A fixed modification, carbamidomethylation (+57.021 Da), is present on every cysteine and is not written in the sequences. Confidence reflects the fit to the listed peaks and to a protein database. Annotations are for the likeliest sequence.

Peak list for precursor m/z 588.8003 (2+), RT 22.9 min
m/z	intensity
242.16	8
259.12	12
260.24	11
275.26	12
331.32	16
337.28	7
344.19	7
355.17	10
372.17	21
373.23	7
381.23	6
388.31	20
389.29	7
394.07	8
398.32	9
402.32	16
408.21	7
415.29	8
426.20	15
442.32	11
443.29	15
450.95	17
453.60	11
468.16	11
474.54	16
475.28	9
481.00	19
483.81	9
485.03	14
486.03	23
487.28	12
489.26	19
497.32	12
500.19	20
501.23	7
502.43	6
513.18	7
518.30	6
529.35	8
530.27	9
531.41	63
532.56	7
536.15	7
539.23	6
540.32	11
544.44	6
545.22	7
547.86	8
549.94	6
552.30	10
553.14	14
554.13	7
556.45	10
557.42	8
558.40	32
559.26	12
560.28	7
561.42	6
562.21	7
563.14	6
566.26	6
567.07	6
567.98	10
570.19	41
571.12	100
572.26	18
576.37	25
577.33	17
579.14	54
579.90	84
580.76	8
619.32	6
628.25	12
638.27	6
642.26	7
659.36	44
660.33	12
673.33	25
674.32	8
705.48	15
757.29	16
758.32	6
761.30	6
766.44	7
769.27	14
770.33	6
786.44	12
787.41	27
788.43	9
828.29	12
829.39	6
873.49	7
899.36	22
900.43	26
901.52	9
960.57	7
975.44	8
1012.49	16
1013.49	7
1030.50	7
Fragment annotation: 331.32 (y3+ +ALK), 402.32 (y4+ +A), 531.41 (y5+ +E), 659.36 (y6+ +Q), 787.41 (y7+ +Q), 450.95 (y8++ +L), 518.30 (b4+), 242.16 (y2-H2O+), 259.12 (b2-H2O+), 372.17 (b3-H2O+), 500.19 (b4-H2O+), 628.25 (b5-H2O+), 757.29 (b6-H2O+), 828.29 (b7-H2O+), 899.36 (b8-H2O+), 1012.49 (b9-H2O+), 900.43 (y8+ or b8-NH3+), 579.90 (p-H2O++), 373.23 (b3-H2O+ M+1), 532.56 (y5+ M+1), 660.33 (y6+ M+1), 788.43 (y7+ M+1)
Interpretation: EM(+15.99)LQQEAALK
Conf.: 0.99
Modified residues: oxidation on M2
Theoretical neutral mass: 1175.5856 Da
Mass error: +0.4 ppm
Explained intensity: 33%
Cleavages seen: 6 of 9
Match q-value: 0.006
Protein match: Heat shock protein 90B (HSP90B, A0A220IUF1)
Order not fixed by the main ion series: E1-M2, A8-K10

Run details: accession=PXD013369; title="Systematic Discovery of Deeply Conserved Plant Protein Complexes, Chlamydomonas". The sample was sourced from Chlamydomonas reinhardtii. The sample: run type: fraction series; material: whole cells; fraction: 50. Proteolysis was carried out with trypsin. Fragmentation by CID. The fragment scans are low resolution (about ±0.5 m/z).